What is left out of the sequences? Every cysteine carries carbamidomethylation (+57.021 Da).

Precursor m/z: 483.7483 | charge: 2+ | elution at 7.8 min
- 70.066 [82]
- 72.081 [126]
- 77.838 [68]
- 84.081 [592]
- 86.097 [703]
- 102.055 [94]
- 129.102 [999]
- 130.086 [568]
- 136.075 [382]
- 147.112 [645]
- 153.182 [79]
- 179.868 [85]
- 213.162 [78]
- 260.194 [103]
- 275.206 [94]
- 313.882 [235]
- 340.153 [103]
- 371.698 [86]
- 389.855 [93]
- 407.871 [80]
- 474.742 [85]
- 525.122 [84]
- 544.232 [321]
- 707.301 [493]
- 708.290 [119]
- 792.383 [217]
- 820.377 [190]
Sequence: EREEYLK, 80% / another sequence or form, 20%
Measured neutral mass: 965.482 Da
Fragment annotation:
- 70.066 [82] (?)
- 72.081 [126] (?)
- 77.838 [68] (?)
- 84.081 [592] (imm(K-NH3))
- 86.097 [703] (imm(L/I))
- 102.055 [94] (a1)
- 129.102 [999] (y1-H2O)
- 130.086 [568] (y1-NH3)
- 136.075 [382] (imm(Y))
- 147.112 [645] (y1)
- 153.182 [79] (?)
- 179.868 [85] (?)
- 213.162 [78] (?)
- 260.194 [103] (y2)
- 275.206 [94] (?)
- 313.882 [235] (?)
- 340.153 [103] (?)
- 371.698 [86] (?)
- 389.855 [93] (?)
- 407.871 [80] (?)
- 474.742 [85] (prec-H2O++)
- 525.122 [84] (?)
- 544.232 [321] (b4)
- 707.301 [493] (b5)
- 708.290 [119] (?)
- 792.383 [217] (a6)
- 820.377 [190] (b6)

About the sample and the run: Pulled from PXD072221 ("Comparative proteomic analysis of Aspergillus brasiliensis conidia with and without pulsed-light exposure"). The origin of the sample is Aspergillus brasiliensis CBS 101740. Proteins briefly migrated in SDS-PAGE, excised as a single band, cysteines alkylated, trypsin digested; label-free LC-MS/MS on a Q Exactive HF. Sample conditions: strain: CBS 101740; material: conidia; treatment: untreated control; dose: 0 J/cm2. The digestion used trypsin. Measured on Q Exactive HF.